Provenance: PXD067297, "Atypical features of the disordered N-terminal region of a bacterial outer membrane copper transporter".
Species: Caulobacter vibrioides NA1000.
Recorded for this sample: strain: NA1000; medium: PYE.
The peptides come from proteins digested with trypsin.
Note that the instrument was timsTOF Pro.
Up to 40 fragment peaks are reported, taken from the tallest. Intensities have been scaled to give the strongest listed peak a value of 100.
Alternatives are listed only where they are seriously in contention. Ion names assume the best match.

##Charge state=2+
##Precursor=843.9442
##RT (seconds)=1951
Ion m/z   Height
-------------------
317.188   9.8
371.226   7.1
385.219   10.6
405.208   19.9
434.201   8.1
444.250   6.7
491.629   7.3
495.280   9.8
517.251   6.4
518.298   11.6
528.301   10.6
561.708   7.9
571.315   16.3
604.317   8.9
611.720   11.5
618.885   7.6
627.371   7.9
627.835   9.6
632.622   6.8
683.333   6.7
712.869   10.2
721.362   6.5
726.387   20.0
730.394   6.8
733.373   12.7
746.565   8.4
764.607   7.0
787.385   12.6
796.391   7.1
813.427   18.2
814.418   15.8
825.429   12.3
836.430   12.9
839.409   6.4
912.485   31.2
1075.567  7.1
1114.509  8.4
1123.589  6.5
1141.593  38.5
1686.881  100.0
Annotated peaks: 1686.881 is precursor+ | 1141.593 is y11+ | 912.485 is y9+ | 726.387 is y7+ | 385.219 is y3+ | 627.835 is y12++ | 796.391 is y8-NH3+ | 1123.589 is y11-H2O+
Shortlist:
  LDGFITQVSAGVNHTK [fairly high]
Molecular formula: C74H119N21O24
Precursor mass error: +0.1 ppm
Explained intensity: 41%
Taxon: Caulobacter vibrioides
Precursor neutral mass: 1685.874 Da